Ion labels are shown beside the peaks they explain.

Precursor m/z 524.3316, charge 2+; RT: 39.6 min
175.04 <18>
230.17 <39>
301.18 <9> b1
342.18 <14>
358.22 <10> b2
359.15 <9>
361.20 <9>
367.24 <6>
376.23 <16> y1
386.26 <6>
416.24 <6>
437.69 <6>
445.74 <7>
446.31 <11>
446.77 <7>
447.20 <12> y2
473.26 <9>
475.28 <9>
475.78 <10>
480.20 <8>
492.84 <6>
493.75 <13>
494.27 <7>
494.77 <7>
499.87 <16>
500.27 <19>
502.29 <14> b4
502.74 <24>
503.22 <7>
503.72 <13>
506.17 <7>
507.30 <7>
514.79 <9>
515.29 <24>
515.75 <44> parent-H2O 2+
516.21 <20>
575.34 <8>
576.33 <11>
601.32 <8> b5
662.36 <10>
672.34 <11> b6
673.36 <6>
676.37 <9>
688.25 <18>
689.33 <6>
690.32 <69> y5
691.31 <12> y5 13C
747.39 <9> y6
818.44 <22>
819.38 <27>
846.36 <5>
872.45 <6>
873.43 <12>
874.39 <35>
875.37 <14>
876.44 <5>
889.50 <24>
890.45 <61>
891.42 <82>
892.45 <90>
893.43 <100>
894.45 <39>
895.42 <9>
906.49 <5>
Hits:
- (tmt)-AGSGVAK(tmt) (confidence 95%)
Formula: C40[13C]8H84N10[15N]2O13 | Matched intensity: 18% | Bonds covered: 5 of 6 | From protein: Cytosolic iron-sulfur assembly component 3 (CIAO3, Q9H6Q4) | Protein positions: 34-40 | Taxon: Homo sapiens | Precursor neutral mass: 1046.649 Da

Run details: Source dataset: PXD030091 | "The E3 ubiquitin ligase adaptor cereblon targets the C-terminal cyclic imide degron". The study covers Homo sapiens and Bos taurus. The study maps C-terminal cyclic imide post-translational modifications in proteins and tests whether the E3 ligase adaptor cereblon recognises them as degrons. Proteomes of tissues (red blood cells, bovine lens) and human cell lines were profiled by TMT-labelled quantitative proteomics to see how cereblon regulates these modifications globally. The digesting enzyme was trypsin. MS2 spectra: CID, acquired on Orbitrap Fusion Lumos. Expect fragment mass errors of up to 0.5 m/z.